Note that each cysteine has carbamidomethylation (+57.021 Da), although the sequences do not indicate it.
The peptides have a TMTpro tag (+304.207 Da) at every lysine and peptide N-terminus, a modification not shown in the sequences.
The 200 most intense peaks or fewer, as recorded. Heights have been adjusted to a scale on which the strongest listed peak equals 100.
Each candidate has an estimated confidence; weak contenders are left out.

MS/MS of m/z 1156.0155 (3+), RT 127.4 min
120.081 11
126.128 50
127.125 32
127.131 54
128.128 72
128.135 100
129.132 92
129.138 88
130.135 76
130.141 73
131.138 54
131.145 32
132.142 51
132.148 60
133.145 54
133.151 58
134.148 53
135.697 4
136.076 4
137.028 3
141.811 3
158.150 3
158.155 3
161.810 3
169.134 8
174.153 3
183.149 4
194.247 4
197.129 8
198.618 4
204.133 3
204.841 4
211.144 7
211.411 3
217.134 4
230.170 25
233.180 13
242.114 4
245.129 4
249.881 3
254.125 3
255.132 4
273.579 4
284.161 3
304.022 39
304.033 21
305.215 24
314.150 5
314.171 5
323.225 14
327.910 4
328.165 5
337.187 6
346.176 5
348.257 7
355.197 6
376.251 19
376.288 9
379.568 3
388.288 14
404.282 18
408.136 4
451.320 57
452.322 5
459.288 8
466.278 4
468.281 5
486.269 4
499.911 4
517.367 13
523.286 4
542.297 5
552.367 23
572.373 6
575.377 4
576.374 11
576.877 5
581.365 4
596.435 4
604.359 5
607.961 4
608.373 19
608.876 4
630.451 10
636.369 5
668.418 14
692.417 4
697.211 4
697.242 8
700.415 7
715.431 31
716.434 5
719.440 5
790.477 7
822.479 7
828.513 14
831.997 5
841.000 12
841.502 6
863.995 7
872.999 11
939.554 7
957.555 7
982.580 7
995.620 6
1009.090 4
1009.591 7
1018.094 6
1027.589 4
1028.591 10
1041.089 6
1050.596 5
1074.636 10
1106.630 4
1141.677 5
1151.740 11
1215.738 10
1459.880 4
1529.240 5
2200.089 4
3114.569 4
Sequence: AM(ox)IFKPSPFTPVSALLLAEIYTK (prob. 99%)
Precursor error: +2.0 ppm; Bond coverage: 15 of 22; Source protein: 4-trimethylaminobutyraldehyde dehydrogenase (Aldh9a1, Q9JLJ3); Residues: 176-198; Observed mass: 3465.025 Da; Order not fixed by the main ion series: F4-K5, P6-S7, P8-F9, P11-L15
Peaks accounted for: 451.32: y1+, 552.37: y2+, 715.43: y3+, 828.51: y4+, 957.56: y5+, 1028.59: y6+, 1141.68: y7+, 376.25: b1+, 523.29: b2+, 636.37: b3+, 1215.74: b5+, 608.37: b5++, 700.42: b7++, 822.48: b9++, 873.00: b10++, 1106.63: b15++, 939.55: y5-H2O+, 459.29: b2-CH4SO+, 572.37: b3-CH4SO+, 719.44: b4-CH4SO+, 1151.74: b5-CH4SO+, 864.00: b10-H2O++, 1041.09: b14-H2O++, 348.26: a1+, 284.16: internal-PVS, 314.17: internal-LAE, 328.17: internal-PFT-H2O, 346.18: internal-PFT, 355.20: internal-PVSA, 468.28: internal-PVSAL, 542.30: internal-PFTPV, 581.37: internal-PVSALL, 120.08: imm(F), 136.08: imm(Y), 305.22: tag ion, 126.13: tag reporter, 127.13: tag reporter, 127.13: tag reporter, 128.13: tag reporter, 128.14: tag reporter, 129.13: tag reporter, 129.14: tag reporter, 130.14: tag reporter, 130.14: tag reporter, 131.14: tag reporter, 131.15: tag reporter, 132.14: tag reporter, 132.15: tag reporter, 133.15: tag reporter, 133.15: tag reporter, 134.15: tag reporter, 452.32: y1+ isotope, 608.88: b5++ isotope, 716.43: y3+ isotope

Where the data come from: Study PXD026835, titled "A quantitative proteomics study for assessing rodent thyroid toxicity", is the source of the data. The sample was obtained from Rattus norvegicus. Recorded for this sample: strain: Wistar (RjHan:WI), male; material: liver; fraction: 1. Enzyme: trypsin. The instrument was Q Exactive HF, and the fragmentation method was HCD.